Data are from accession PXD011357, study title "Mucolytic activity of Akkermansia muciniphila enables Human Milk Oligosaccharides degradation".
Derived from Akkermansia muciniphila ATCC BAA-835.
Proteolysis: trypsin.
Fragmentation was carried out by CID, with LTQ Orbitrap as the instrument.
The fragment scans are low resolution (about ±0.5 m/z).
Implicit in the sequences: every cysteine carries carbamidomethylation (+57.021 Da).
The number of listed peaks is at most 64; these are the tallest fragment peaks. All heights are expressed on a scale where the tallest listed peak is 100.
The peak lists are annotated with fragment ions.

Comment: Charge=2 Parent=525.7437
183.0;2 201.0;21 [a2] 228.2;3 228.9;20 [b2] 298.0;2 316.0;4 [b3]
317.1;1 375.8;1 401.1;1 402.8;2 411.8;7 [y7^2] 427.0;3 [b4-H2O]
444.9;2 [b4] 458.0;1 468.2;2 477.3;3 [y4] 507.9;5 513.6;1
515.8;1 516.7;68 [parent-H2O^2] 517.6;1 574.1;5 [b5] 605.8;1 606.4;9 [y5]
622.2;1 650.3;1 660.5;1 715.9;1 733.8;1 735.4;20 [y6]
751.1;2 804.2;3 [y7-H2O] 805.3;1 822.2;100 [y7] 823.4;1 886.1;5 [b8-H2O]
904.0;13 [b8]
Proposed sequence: DLSEECGLK 99%
Modifications: only the fixed ones | Theoretical neutral mass: 1049.4699 Da | Intensity explained: 89% | Cleavages seen: 5 of 8 | From protein: Outer membrane protein assembly factor BamA (Amuc_1053, B2UQZ4) | Residues: 154-162 | Neutral mass: 1049.473 Da